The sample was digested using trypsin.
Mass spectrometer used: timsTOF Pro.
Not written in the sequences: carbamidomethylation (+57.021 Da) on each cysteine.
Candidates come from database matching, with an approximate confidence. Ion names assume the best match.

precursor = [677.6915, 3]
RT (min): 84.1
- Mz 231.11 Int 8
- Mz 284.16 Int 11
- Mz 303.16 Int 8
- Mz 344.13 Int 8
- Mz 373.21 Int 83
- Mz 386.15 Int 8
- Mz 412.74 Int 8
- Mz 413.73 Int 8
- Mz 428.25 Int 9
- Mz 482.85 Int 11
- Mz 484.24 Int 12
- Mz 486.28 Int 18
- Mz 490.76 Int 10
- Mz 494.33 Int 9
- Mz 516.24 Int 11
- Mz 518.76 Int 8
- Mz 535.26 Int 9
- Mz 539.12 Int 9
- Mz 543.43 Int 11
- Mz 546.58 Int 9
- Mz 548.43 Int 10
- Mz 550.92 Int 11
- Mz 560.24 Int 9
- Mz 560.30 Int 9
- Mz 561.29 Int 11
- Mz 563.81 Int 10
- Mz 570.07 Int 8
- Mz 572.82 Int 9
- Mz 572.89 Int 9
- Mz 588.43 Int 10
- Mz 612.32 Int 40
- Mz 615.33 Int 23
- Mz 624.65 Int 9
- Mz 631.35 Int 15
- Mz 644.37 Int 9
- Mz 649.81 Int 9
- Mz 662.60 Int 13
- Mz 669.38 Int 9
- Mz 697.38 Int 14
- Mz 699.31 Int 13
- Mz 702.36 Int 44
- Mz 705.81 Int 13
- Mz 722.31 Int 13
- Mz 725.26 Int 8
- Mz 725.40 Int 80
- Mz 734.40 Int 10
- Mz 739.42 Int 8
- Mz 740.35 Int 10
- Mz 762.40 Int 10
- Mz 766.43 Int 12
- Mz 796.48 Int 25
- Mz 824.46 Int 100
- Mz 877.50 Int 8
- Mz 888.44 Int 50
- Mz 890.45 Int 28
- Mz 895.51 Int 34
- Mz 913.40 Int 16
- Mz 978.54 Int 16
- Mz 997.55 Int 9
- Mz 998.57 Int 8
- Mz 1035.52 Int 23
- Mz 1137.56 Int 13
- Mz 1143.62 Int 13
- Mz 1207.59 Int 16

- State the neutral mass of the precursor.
  Evaluating 3 × (m/z − 1.00728) gives 2030.053 Da.

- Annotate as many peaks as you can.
  373.21 y3 +PEK
615.33 y5 +EL
702.36 y6 +S
888.44 y7 +W
1035.52 y8 +F
1207.59 y10 +AT
612.32 b6
725.40 b7 +L
824.46 b8 +V
412.74 b8(2+)
895.51 b9 +A
1143.62 b11 +TF
877.50 b9-H2O
978.54 b10-H2O
563.81 b11-NH3(2+)
516.24 WSEL internal

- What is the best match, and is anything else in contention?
  KPTGPMLVATFWSELPEK (confident)